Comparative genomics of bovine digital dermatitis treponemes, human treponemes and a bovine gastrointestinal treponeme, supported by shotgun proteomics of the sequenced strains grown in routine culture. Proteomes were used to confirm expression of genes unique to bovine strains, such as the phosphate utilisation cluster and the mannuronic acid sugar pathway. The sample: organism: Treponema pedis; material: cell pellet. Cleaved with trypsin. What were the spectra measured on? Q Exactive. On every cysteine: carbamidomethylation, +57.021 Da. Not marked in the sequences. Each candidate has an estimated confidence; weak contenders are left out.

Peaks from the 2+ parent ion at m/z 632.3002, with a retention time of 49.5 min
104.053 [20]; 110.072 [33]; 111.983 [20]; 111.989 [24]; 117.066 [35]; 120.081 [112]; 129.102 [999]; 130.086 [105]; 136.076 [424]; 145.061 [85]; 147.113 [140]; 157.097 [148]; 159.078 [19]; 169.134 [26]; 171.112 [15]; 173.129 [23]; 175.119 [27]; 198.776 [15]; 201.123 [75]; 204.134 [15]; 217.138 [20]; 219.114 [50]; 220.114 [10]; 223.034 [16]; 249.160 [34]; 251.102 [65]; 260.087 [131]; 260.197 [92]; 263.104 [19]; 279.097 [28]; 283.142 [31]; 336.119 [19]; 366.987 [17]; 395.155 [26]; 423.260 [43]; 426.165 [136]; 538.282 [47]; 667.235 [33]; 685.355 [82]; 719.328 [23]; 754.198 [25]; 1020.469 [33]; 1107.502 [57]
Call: GVSGDYFDYIK 0.99
Modifications: none
Monoisotopic mass: 1262.5819 Da
Matched intensity: 83%
Cleavages seen: 7 of 10
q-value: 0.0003
Precursor neutral mass: 1262.586 Da
Ions assigned: 117.066 int(SG-CO) | 120.081 Imm-F | 129.102 a2+ | 130.086 y1-NH3+ | 136.076 Imm-Y | 145.061 int(SG) | 147.113 y1+ | 157.097 b2+ | 251.102 int(DY-CO) | 260.087 int(SGD) | 260.197 y2+ | 263.104 int(FD) | 279.097 int(DY) | 283.142 b4-H2O+ | 336.119 int(GDY) | 423.260 y3+ | 426.165 int(DYF) | 538.282 y4+ | 685.355 y5+ | 1020.469 y8+ | 1107.502 y9+